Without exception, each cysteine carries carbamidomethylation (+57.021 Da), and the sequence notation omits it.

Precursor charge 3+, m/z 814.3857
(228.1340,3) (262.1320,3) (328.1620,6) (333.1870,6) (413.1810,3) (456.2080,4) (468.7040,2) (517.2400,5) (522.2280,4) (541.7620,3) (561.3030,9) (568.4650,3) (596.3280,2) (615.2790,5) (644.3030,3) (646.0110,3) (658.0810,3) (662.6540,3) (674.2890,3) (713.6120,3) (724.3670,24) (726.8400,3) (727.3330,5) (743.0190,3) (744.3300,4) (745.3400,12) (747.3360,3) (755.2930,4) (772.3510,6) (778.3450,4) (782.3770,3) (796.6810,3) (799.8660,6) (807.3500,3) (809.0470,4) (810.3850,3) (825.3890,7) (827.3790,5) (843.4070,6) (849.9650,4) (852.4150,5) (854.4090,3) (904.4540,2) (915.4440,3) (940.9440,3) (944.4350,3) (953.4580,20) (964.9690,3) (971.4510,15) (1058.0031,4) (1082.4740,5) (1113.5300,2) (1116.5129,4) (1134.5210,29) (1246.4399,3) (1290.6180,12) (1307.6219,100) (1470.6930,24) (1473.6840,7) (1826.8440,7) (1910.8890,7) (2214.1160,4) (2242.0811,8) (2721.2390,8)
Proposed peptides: {"AQQWTEVQYPQETQYDLTGR": 0.99}
Precursor error: +2.4 ppm
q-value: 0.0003
Source protein: RagB/SusD domain protein (Fjoh_0404, A5FMX2)
Position in protein: 66-85
Organism: Flavobacterium johnsoniae
Observed mass: 2440.135 Da
Specificity: one end was not made by the enzyme
Residues the ladder does not order: A1-Q2, W4-T5, P10-Q11, D16-L17, T18-R20
Annotation: int VQ 228.1340, b3 328.1620, y3 333.1870, int PQET 456.2080, int QYPQ 517.2400, y9^2 541.7620, y5 561.3030, b5 615.2790, y6 724.3670, y12-H2O^2 726.8400, y12-NH3^2 727.3330, b6 744.3300, y13^2 799.8660, b7-H2O 825.3890, b7 843.4070, y7 852.4150, y8 953.4580, b8 971.4510, b9-H2O 1116.5129, b9 1134.5210, y11-NH3 1290.6180, y11 1307.6219, y12 1470.6930, y15 1826.8440, y16-NH3 1910.8890, y18 2242.0811

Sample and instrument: This sample is of Flavobacterium johnsoniae origin. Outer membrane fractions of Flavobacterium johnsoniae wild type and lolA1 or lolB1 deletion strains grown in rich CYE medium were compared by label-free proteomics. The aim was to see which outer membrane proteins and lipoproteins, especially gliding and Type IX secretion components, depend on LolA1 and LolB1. The protease here was trypsin. The instrument used was timsTOF Pro.